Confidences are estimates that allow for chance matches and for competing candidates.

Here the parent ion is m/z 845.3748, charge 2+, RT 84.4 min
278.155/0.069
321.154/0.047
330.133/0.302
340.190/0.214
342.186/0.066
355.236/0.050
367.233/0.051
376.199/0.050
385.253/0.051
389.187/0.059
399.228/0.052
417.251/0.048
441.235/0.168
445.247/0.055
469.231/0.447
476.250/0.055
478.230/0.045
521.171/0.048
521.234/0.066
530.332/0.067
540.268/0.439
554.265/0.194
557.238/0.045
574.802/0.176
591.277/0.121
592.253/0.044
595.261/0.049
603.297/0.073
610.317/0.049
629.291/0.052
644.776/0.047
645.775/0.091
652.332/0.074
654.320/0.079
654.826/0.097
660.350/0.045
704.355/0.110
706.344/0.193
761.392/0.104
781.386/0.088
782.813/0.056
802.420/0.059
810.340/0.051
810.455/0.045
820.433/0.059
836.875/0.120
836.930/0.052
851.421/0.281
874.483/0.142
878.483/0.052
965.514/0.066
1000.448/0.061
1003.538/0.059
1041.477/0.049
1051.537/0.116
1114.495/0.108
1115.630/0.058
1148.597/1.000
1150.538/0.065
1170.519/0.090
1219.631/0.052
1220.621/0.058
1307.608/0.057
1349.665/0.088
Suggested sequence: KMEMEMEQVFEMK (probable)
Formula: C71H116N16O23S4 | Mass error: +4.0 ppm | Protein match: Septin-7 (SEPTIN7, Q16181)
Peak assignments: y2 278.155, b3 389.187, y8^2+ 521.234, y4 554.265, y6 781.386, precursor-NH3^2+ 836.875, y8 1041.477, y9 1170.519

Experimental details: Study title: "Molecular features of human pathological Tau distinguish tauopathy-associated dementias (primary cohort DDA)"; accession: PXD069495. Derived from Homo sapiens. Experimental condition: material: cerebral cortex; clinical group: Alzheimer disease; extract: sarkosyl-insoluble fraction. Digestion: trypsin. The instrument used was timsTOF Pro.